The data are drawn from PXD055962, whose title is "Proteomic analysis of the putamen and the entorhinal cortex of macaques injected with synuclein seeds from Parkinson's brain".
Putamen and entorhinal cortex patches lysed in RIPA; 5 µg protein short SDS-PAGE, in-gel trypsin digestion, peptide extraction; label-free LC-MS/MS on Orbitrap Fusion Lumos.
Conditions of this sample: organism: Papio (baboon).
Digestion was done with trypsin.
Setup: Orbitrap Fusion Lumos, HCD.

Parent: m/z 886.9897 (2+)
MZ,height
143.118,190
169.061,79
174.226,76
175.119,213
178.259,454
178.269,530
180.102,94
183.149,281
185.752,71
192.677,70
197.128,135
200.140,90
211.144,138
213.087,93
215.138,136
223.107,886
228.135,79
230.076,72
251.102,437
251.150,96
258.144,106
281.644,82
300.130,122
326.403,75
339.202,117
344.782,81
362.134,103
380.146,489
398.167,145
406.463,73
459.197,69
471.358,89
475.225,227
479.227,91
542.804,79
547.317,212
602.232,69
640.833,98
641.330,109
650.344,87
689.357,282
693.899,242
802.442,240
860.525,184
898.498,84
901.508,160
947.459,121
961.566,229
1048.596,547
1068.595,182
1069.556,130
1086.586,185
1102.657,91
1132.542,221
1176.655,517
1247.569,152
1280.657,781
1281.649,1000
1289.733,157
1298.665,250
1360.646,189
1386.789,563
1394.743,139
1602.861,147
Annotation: 175.12 -> y1, 547.32 -> y5, 860.53 -> y8, 961.57 -> y9, 1048.60 -> y10, 1176.66 -> y11, 1289.73 -> y12, 1386.79 -> y13, 693.90 -> y13++, 1602.86 -> y15, 258.14 -> b3, 143.12 -> a2, 339.20 -> PIQ internal
Ranked matches:
* AVSEPIQSTSLIGTLTR (very strong, 99%)
Precursor error: -1.8 ppm
Share of listed intensity explained: 25%
Backbone bonds with an ion: 10 of 16
Residues whose order the peaks leave open: A1-V2, S10-I12, G13-T16